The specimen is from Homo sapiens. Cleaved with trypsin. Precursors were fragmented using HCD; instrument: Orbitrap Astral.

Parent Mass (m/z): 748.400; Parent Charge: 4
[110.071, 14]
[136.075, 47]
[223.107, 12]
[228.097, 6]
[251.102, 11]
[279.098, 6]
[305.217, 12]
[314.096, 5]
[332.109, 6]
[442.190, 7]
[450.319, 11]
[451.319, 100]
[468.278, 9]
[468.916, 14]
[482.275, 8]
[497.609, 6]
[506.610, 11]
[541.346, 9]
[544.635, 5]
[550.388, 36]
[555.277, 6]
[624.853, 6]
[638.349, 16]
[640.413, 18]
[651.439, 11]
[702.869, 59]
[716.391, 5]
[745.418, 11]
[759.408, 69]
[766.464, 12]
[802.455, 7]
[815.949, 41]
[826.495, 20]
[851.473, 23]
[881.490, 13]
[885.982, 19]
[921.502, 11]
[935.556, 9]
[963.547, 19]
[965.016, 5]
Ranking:
#1 [+304.2071]-HVVWHPSQELLASASYDDTVK[+304.2071] | 99%
PTMs: a TMTpro tag on the N-terminus and a TMTpro tag on K21
Calculated mass: 2989.5795 Da
Intensity explained: 89%
Cleavages seen: 14 of 20
Protein's organism: Homo sapiens
Neutral mass: 2989.571 Da
Residues the ladder does not order: H1-V2, P6-Q8, S13-Y16
Fragment matches: [(110.071, "imm H"), (136.075, "imm Y"), (223.107, "internal SY-CO"), (251.102, "internal SY"), (279.098, "internal YD"), (314.096, "internal DDT-H2O"), (332.109, "internal DDT"), (442.190, "internal PSQE"), (451.319, "y1"), (468.916, "b9^3"), (482.275, "b5^2"), (506.610, "b10^3"), (541.346, "b2"), (550.388, "y2"), (555.277, "internal PSQEL"), (638.349, "b8^2"), (640.413, "b3"), (651.439, "y3"), (702.869, "b9^2"), (759.408, "b10^2"), (766.464, "y4"), (815.949, "b11^2"), (826.495, "b4"), (851.473, "b12^2"), (881.490, "y5"), (885.982, "b13-H2O^2"), (921.502, "b14-H2O^2"), (935.556, "a5"), (963.547, "b5"), (965.016, "b15-H2O^2")]